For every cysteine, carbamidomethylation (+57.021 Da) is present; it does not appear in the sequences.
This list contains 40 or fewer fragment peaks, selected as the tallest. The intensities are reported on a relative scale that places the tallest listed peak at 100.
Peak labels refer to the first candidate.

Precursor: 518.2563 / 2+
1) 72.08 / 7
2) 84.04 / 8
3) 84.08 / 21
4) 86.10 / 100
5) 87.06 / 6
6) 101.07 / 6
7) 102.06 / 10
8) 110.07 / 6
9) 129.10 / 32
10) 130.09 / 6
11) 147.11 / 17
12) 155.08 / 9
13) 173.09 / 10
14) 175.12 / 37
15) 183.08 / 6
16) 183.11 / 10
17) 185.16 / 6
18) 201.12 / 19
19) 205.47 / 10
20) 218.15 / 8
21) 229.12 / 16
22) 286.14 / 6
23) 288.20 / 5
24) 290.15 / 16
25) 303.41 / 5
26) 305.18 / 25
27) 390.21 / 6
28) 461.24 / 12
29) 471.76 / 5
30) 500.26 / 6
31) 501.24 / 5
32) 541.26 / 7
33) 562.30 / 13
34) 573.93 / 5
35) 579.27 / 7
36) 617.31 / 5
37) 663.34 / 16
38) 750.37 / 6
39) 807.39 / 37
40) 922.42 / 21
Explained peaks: 175.12 = y1 +R, 390.21 = y3 +QS, 461.24 = y4 +A, 562.30 = y5 +T, 663.34 = y6 +T, 750.37 = y7 +S, 807.39 = y8 +G, 922.42 = y9 +D, 229.12 = b2 +LD, 286.14 = b3 +G, 201.12 = a2, 155.08 = internal TA-H2O, 173.09 = internal TA, 84.04 = imm. Q-NH3, 86.10 = imm. L/I, 101.07 = imm. Q
First choice: LDGSTTAQSR 0.99
Monoisotopic mass: 1034.4993 Da
Error: -1.2 ppm
Intensity explained: 58%
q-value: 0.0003
Protein: Transcriptional regulator ATRX (ATRX, P46100)
Precursor neutral mass: 1034.498 Da
Order not fixed by the main ion series: Q8-S9

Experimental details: The biological source of the sample is Homo sapiens. The proteins underwent trypsin digestion. MS instrument: Q Exactive HF | fragmentation: HCD.